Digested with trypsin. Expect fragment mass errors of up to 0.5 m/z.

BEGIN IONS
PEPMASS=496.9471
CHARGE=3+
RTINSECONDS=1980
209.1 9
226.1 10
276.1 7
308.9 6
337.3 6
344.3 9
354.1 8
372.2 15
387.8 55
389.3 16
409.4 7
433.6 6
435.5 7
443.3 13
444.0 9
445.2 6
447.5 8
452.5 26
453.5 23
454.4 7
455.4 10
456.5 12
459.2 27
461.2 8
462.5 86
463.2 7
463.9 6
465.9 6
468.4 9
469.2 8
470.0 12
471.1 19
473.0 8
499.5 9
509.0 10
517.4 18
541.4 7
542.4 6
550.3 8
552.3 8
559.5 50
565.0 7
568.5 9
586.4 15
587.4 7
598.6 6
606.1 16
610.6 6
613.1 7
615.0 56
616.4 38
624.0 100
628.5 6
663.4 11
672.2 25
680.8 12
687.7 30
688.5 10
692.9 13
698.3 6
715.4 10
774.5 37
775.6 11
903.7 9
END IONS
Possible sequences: {"NKETLESAVKLEK": "99%"}
PTMs: none
Calculated mass: 1487.8195 Da
Mass error: -0.0 ppm
Share of listed intensity explained: 57%
Bond coverage: 11 of 12
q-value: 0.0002
Observed mass: 1487.819 Da
Stretches of unproven order: S7-A8
Peaks accounted for:
624.0: y11++
615.0: y11-H2O++
387.8: y7++
559.5: y10++
616.4: y5
774.5: y7
687.7: y12++ or y6
459.2: y12+++
452.5: y8++
672.2: b12++
517.4: y4
389.3: y3
372.2: b3
586.4: b5
775.6: y7 isotope
715.4: b6
509.0: y9++
226.1: b2-NH3
344.3: y6++ or a3
903.7: y8
587.4: b5 isotope
276.1: y2
308.9: y5++